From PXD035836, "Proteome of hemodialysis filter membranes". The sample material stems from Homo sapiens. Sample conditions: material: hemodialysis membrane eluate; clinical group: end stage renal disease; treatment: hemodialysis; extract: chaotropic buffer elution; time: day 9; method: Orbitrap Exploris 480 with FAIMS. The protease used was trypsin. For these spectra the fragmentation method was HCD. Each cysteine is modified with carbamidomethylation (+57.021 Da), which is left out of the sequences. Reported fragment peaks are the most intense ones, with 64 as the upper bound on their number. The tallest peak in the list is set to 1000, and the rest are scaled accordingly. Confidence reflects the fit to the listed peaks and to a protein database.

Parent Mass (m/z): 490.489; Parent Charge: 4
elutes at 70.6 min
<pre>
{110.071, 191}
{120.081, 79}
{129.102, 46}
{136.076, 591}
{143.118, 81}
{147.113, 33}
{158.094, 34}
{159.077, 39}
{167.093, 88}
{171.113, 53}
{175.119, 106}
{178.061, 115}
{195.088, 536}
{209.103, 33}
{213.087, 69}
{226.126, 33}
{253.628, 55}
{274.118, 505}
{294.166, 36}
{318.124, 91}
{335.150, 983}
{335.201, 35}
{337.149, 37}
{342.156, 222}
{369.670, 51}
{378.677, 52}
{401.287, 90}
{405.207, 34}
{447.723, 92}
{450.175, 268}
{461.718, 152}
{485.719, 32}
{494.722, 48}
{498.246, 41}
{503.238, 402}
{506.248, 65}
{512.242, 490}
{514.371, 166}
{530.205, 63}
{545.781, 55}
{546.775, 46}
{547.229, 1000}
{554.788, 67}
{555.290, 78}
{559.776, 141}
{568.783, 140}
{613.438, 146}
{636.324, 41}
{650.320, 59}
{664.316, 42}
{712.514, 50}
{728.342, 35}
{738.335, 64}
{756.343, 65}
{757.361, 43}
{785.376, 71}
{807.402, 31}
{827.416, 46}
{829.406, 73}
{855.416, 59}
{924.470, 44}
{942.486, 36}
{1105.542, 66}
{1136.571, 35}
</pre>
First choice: GHFLSGWHTIYLPDCR [high]
Molecular formula: C90H127N25O23S
Calculated mass: 1957.9257 Da
Intensity explained: 73%
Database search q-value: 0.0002
Protein: Ficolin-2 (FCN2, Q15485)
Location: 112-127
Taxon: Homo sapiens
Fragment annotation:
547.229  y4
335.150  y2
136.076  Y immonium
195.088  b2
274.118  y4 2+
512.242  b9 2+
503.238  b9-H2O 2+
450.175  y3
342.156  b3
110.071  H immonium
461.718  b8 2+
559.776  b10-H2O 2+
568.783  b10 2+
175.119  y1
318.124  y2-NH3
167.093  a2
120.081  F immonium
785.376  b7
213.087  internal PD
530.205  y4-NH3
650.320  b11 2+
1136.571  b10
158.094  y1-NH3